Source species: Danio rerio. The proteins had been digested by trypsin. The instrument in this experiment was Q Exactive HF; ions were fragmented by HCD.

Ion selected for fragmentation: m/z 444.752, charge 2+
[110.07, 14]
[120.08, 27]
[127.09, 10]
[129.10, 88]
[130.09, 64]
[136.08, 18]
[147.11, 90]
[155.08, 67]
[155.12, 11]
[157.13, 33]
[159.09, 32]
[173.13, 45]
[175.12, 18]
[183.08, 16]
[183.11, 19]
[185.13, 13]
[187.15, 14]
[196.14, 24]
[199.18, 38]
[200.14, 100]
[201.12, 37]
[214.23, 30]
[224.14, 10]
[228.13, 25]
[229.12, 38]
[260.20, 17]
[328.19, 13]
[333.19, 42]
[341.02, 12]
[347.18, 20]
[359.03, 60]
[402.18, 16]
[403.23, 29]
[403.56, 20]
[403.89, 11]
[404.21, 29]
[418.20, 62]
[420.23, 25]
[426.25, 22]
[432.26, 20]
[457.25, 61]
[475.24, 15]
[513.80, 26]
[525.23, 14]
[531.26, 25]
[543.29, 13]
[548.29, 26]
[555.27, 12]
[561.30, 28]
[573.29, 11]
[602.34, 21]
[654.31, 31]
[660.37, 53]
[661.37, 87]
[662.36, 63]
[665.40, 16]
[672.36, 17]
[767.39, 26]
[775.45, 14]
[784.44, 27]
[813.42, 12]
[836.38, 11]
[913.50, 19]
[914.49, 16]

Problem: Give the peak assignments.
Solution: y1 +K (147.11) | y2 +L (260.20) | y3 +C[Carbamidomethyl] (420.23) | y4 +Q (548.29) | y5 +L (661.37) | b2 +NL (228.13) | y1-H2O (129.10) | y1-NH3 (130.09) | y4-NH3 (531.26) | a2 (200.14) | LQC[Carbamidomethyl] internal (402.18)

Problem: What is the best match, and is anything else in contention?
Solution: NLLQC[Carbamidomethyl]LK (very strong, 98%)
Probable second peptide in the scan: LKDDTVVEVWK, 3+, precursor 444.58. Ions: y2 (333.19) | y3 (432.26) | y4 (561.30) | b5 (573.29) | y5 (660.37) | b6 (672.36)